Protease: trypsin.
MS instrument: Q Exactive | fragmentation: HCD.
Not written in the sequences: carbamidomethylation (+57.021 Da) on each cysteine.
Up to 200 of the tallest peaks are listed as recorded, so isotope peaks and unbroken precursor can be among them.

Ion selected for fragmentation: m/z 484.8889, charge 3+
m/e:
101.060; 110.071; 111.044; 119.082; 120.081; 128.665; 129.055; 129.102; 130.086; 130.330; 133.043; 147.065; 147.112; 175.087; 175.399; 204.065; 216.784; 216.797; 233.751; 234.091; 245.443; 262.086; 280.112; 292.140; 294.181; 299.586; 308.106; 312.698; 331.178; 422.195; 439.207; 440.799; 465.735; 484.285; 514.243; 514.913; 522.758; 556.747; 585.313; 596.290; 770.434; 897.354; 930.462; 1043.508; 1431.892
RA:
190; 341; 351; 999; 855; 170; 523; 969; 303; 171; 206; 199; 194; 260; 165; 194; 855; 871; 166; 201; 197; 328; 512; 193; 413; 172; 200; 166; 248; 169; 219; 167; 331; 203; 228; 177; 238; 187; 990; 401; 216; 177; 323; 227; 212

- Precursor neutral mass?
  1451.645 Da, which is the difference m/z − 1.00728 multiplied by 3.

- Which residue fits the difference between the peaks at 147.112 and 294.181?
  Subtraction gives 147.069, which matches the residue mass of phenylalanine (F) (147.068).

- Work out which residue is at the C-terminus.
  It is lysine (K).

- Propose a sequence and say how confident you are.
  1. TCFNCGKPGHFK - 99%

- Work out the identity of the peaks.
  147.11,y1
294.18,y2
585.31,y5
770.43,y7
930.46,y8
465.74,y8++
522.76,y9++
596.29,y10++
262.09,b2
129.10,y1-H2O
130.09,y1-NH3
514.24,y9-NH3++
234.09,a2
292.14,int(PGH)
439.21,int(PGHF)
110.07,imm. H
120.08,imm. F
133.04,imm. C(cam)